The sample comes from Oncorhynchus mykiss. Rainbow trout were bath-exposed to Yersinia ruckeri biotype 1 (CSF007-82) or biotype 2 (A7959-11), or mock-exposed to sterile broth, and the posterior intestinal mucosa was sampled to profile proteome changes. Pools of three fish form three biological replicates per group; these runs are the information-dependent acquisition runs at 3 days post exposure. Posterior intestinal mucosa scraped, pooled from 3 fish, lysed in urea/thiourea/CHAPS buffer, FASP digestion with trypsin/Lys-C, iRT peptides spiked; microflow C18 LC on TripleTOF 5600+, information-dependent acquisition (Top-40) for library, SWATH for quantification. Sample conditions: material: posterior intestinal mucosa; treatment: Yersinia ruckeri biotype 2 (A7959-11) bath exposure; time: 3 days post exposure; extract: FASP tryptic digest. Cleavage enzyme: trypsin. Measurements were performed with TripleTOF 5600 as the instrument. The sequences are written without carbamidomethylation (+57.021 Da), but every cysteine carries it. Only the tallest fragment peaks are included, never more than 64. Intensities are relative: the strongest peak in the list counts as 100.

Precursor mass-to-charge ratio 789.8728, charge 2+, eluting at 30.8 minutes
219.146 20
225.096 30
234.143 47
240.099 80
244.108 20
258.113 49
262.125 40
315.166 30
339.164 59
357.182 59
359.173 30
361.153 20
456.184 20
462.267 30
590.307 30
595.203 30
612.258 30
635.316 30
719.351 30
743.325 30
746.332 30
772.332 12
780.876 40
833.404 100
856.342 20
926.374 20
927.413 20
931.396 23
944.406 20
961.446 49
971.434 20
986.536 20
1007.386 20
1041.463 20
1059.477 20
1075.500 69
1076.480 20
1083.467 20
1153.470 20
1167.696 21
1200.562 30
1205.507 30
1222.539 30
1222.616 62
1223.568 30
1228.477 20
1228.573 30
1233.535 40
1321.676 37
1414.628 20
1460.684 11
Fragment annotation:
y2	234.14
y5	590.31
y6	719.35
y7	833.40
y8	961.45
y9	1075.50
y10	1222.54
b2	258.11
b3	357.18
b6	746.33
b2-H2O	240.10
b3-H2O	339.16
b8-H2O	971.43
b12-H2O	1414.63
prec-H2O 2+	780.88
Proposed peptide: QEVFNQNEQEVSK, confident, 98%
Molecular formula: C66H103N19O26 | Theoretical neutral mass: 1577.7322 Da | Mass error: -0.7 ppm | Bonds covered: 8 of 12 | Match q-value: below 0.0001